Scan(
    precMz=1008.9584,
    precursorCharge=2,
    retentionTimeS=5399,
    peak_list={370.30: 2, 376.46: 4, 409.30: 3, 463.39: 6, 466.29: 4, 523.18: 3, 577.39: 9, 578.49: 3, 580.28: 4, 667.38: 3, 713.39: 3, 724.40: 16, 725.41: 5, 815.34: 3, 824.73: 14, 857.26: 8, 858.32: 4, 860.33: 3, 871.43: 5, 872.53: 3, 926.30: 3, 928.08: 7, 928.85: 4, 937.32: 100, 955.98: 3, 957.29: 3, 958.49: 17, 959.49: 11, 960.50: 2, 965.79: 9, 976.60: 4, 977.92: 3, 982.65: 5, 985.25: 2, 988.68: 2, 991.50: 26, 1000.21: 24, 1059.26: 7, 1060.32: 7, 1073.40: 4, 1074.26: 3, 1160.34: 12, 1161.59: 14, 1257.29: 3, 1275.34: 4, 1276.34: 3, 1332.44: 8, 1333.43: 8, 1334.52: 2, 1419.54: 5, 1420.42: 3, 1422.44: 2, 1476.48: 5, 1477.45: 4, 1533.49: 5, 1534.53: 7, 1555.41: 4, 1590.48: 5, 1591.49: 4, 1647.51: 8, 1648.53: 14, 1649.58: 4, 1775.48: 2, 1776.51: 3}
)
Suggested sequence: SGPGAGGGGSGDSDSFFNSK[TMT6plex]
P(correct): 0.99
Modifications: a TMT 6/10/11-plex tag on K20; Chemical formula: C81[13C]4H126N23[15N]O33; Theoretical neutral mass: 2015.9024 Da; Precursor mass error: -0.1 ppm; Protein: Ephrin-B1 (Efnb1, P52795); Protein positions: 217-236; Organism: Mus musculus; Observed mass: 2015.902 Da
Ion assignments: b8-H2O = 523.18, y3 = 577.39, y3 M+1 = 578.49, b9-H2O = 580.28, y4 = 724.40, y4 M+1 = 725.41, y15++ = 824.73, b12 = 857.26, b12 M+1 = 858.32, y5 = 871.43, y5 M+1 = 872.53, b13-H2O = 926.30, y18++ = 937.32, y6 = 958.49, y6 M+1 = 959.49, y19++ = 965.79, b14 = 1059.26, y7 = 1073.40, y7 M+1 = 1074.26, y8 = 1160.34, y10 = 1332.44, y10 M+1 = 1333.43, y11 = 1419.54, y11 M+1 = 1420.42, b17-H2O = 1422.44, y12 = 1476.48, y12 M+1 = 1477.45, y13 = 1533.49, y14 = 1590.48, y14 M+1 = 1591.49, y15 = 1647.51

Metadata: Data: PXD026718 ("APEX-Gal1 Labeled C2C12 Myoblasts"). The sample comes from Mus musculus. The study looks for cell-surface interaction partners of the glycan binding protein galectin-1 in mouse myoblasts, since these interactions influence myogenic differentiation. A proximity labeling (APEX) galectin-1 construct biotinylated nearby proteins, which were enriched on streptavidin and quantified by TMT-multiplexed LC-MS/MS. Sample conditions: strain: C2C12; material: myoblast cells; treatment: APEX-galectin-1 proximity labeling; extract: streptavidin enrichment of biotinylated proteins. The enzyme used for digestion was trypsin. Setup: Orbitrap Fusion, CID. Low-resolution MS/MS; allow 0.5 m/z on fragment masses.